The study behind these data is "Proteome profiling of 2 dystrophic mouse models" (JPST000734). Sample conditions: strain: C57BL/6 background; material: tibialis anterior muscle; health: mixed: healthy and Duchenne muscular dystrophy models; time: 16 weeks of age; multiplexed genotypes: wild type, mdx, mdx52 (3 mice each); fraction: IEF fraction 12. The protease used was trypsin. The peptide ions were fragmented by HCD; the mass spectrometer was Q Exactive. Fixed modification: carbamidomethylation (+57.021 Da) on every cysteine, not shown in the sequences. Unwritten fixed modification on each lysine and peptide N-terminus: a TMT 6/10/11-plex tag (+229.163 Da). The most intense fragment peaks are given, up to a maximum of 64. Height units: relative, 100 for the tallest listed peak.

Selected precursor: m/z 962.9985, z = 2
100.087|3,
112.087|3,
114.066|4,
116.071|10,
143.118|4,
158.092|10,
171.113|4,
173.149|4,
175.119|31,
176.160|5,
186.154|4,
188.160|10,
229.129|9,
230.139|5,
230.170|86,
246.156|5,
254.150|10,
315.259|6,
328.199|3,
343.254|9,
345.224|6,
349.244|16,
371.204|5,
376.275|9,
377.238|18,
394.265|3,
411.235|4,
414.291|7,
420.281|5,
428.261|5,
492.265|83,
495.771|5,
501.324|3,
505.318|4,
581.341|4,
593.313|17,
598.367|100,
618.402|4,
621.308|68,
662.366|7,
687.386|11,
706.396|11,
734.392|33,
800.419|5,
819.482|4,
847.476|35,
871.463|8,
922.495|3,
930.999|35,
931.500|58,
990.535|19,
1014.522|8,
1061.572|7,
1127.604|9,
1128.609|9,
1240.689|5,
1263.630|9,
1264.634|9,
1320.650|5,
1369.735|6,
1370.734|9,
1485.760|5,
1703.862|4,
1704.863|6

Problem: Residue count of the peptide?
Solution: Length: 15 residues.

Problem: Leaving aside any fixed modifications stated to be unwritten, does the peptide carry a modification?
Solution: Yes. On the peptide: methylation on E6 and oxidation on M12.

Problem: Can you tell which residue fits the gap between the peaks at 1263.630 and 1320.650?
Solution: Measured gap 57.020 versus residue mass 57.021: a match to glycine (G).

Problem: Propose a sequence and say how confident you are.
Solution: FDEILE[+14.0157]ASDGIM[+15.9949]VAR - strong, 85%

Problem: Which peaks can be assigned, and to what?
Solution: {"112.087": "Imm-R-NH3", "143.118": "int(GI-CO)", "158.092": "y1-NH3+", "171.113": "int(GI)", "175.119": "y1+", "229.129": "y2-NH3+", "230.170": "whole tag", "246.156": "y2+", "328.199": "y3-NH3+", "345.224": "y3+", "349.244": "a1+", "377.238": "b1+", "428.261": "y4-CH4SO+", "492.265": "b2+", "593.313": "a3+", "598.367": "y6-CH4SO+", "621.308": "b3+", "662.366": "y6+", "706.396": "a4+", "734.392": "b4+", "819.482": "a5+", "847.476": "b5+", "871.463": "y9-CH4SO+", "930.999": "p-CH4SO++", "931.500": "p-CH4SO++ isotope", "990.535": "b6+", "1014.522": "y10-CH4SO+", "1061.572": "b7+", "1127.604": "y11-CH4SO+", "1128.609": "y11-CH4SO+ isotope", "1240.689": "y12-CH4SO+", "1263.630": "b9+", "1264.634": "b9+ isotope", "1320.650": "b10+", "1369.735": "y13-CH4SO+", "1370.734": "y13-CH4SO+ isotope"}

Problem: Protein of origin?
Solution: Pyruvate kinase PKM (Pkm, P52480), residues 280 to 294.

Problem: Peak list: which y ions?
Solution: y1, y2, y3 and y6.